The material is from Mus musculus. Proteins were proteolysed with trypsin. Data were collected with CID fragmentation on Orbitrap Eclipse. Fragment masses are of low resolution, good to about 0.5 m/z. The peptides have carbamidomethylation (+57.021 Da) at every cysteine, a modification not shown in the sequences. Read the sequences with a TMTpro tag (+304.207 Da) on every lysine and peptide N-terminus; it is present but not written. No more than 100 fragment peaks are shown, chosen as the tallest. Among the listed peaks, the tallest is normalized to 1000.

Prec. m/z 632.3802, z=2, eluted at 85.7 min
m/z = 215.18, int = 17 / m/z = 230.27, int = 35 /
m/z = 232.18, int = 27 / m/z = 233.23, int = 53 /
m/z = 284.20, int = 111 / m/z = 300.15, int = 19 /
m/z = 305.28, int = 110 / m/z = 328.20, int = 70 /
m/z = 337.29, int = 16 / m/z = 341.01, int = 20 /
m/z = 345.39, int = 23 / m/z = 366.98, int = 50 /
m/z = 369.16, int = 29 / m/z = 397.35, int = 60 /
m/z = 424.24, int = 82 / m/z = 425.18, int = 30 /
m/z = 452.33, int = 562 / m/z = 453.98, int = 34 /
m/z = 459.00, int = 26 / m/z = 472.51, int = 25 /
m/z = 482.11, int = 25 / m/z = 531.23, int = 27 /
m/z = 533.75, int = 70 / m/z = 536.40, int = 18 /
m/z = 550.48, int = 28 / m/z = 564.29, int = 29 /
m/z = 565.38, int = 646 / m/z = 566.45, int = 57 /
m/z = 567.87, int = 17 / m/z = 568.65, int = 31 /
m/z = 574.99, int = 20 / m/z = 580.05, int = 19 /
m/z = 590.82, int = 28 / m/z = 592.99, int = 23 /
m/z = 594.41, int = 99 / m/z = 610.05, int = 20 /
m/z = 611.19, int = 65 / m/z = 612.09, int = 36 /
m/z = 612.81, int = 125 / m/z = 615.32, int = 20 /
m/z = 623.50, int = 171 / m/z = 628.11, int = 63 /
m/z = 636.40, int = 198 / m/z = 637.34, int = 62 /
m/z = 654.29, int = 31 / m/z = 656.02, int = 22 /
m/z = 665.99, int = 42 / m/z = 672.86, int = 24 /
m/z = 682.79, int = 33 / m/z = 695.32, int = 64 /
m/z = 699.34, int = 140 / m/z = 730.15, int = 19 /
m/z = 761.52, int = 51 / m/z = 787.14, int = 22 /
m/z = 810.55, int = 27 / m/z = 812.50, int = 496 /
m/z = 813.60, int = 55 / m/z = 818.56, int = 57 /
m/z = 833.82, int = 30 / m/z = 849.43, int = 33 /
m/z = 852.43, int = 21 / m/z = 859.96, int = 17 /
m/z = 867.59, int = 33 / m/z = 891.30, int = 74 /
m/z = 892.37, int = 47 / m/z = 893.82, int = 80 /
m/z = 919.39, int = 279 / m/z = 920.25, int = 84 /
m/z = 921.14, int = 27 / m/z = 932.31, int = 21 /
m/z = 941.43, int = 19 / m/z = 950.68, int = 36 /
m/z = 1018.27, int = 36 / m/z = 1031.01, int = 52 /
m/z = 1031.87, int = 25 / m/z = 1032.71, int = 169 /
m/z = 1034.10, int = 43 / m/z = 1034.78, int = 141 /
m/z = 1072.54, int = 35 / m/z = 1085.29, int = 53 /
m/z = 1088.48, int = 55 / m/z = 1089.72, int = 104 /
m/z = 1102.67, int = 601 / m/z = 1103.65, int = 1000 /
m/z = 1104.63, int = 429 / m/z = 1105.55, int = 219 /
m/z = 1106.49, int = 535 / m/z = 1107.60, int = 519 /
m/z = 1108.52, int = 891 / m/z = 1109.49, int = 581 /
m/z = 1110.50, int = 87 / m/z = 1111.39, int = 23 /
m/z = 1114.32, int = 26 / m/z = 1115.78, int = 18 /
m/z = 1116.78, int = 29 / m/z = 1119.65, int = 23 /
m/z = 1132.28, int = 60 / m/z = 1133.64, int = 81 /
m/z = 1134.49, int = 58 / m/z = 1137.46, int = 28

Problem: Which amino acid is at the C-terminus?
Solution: Arginine, R.

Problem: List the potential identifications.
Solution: FLAPWIGR - 99%

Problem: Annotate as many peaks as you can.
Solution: 215.18 y2-NH3 | 232.18 y2 | 328.20 y3-NH3 | 345.39 y3 | 424.24 a1 | 452.33 b1 | 531.23 y4 | 565.38 b2 | 566.45 b2 isotope | 623.50 prec-H2O++ | 636.40 b3 | 637.34 b3 isotope | 699.34 y6 | 812.50 y7 | 813.60 y7 isotope | 1032.71 b6 | 1089.72 b7

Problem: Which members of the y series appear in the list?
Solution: y2, y3, y4, y6 and y7.